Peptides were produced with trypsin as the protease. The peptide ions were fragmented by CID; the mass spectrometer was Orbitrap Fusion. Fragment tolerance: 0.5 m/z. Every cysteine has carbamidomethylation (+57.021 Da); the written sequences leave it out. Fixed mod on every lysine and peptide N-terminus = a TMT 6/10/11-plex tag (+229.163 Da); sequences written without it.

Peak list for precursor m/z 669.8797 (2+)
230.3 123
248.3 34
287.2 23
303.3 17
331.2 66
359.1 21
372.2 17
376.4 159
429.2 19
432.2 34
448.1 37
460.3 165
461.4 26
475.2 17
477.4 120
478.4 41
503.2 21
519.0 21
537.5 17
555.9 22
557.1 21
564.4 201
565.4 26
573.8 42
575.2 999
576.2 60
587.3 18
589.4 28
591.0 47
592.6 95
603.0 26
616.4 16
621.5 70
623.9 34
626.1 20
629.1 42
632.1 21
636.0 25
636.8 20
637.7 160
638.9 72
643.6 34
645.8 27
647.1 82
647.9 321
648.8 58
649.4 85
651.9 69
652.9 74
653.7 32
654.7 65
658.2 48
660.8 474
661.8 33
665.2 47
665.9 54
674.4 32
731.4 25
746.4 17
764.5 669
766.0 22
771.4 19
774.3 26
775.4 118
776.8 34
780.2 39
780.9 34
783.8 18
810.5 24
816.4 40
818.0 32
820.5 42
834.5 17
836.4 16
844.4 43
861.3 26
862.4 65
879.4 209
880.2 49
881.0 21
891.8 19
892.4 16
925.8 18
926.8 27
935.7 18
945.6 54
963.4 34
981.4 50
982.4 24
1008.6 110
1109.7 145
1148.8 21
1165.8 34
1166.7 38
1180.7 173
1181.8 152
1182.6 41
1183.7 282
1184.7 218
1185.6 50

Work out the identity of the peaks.
376.4	y1
477.4	y2
564.4	y3
764.5	y5
879.4	y6
1008.6	y7
331.2	b1
460.3	b2
575.2	b3
674.4	b4
775.4	b5
963.4	b7
844.4	b6-H2O
945.6	b7-H2O
432.2	a2
660.8	parent-H2O²⁺
461.4	b2 isotope
478.4	y2 isotope
565.4	y3 isotope
576.2	b3 isotope

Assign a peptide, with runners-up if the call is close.
TEDVTSTK [confident, 99%]

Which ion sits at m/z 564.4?
At m/z 564.4 the ion is y3, which denotes the last 3 residues (STK), charge 1+.